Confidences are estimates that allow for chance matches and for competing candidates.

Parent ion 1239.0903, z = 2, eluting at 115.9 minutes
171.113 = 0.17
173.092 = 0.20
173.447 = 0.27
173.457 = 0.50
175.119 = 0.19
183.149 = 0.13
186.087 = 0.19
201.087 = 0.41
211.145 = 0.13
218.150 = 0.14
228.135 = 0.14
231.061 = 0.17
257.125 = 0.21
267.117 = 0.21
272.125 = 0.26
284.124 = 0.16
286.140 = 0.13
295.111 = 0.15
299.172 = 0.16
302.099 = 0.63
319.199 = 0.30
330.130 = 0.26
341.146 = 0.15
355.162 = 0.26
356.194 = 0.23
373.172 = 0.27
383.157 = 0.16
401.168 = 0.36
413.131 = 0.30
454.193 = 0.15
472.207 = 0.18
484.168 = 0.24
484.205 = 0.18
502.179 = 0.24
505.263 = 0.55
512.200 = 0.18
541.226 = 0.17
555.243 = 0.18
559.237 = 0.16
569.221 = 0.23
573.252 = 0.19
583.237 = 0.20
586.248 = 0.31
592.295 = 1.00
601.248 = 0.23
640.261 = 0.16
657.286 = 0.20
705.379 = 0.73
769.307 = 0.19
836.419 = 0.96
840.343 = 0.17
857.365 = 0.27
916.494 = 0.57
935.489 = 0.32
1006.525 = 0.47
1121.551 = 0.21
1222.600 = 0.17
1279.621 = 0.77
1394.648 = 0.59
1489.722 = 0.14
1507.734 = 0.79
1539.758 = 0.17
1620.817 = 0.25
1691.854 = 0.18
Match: AEAN(deam)DVANAILDGTDAVMLSGETAK - likely or AEAN(deam)DVANAIIDGTDAVMLSGETAK - long shot
Measured neutral mass: 2476.166 Da
Assigned peaks (best match): 592.295 = y6 | 836.419 = y8 | 1507.734 = y15 | 1279.621 = y13 | 705.379 = y7 | 302.099 = int(AN(deam)D) | 1394.648 = y14 | 505.263 = y5 | 1006.525 = y10 | 201.087 = b2 | 401.168 = int(AN(deam)DV) | 935.489 = y9 | 319.199 = y3 | 857.365 = b9 | 272.125 = b3 | 330.130 = int(N(deam)DV) | 1620.817 = y16 | 484.168 = b5-H2O | 502.179 = b5 | 601.248 = b6 | 356.194 = int(VANA) | 1121.551 = y11 | 257.125 = int(ANA) | 173.092 = a2 | 583.237 = b6-H2O | 573.252 = a6 | 186.087 = int(AN) | 769.307 = b8-NH3 | 1691.854 = y17 | 231.061 = int(N(deam)D) | 1222.600 = y12 | 171.113 = int(VA) | 840.343 = b9-NH3 | 299.172 = int(NAI) | 1489.722 = y15-H2O | 218.150 = y2 | 286.140 = int(DVA)

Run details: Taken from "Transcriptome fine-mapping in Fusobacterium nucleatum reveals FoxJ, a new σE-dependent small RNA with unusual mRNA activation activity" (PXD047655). Source organism: Fusobacterium nucleatum subsp. nucleatum ATCC 23726. Experimental condition: strain: ATCC 23726; material: cells; genome: NZ_CP028109.1. The proteins had been digested by trypsin. Fragmentation by HCD; spectra measured on Orbitrap Fusion.